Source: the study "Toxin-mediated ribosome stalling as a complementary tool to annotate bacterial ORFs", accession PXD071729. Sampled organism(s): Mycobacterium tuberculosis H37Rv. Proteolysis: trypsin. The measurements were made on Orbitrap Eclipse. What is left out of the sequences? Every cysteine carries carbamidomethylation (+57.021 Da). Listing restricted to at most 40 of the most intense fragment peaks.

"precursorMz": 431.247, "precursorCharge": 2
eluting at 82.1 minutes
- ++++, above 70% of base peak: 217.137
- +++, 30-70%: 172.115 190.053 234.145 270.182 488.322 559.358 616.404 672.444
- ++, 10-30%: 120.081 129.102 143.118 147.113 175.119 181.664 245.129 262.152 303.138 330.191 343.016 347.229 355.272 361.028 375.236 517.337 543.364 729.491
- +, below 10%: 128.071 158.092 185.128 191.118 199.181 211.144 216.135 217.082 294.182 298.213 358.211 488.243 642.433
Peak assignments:
mz,ion
190.05,b1
672.44,y6
488.32,y4
175.12,y1
245.13,y2-NH3
375.24,y3
262.15,y2
158.09,y1-NH3
298.21,int. AIL
358.21,y3-NH3
Candidate sequences:
  [Acetyl]-M[Oxidation]AILISR	0.55
  [Acetyl]-M[Oxidation]IALISR	0.45
Observed mass: 860.479 Da
Looks chimeric with: MLVGLLSK (2+), giving y1 147.11, y2 234.15, y3 347.23, y5 517.34, y6 616.40, y7 729.49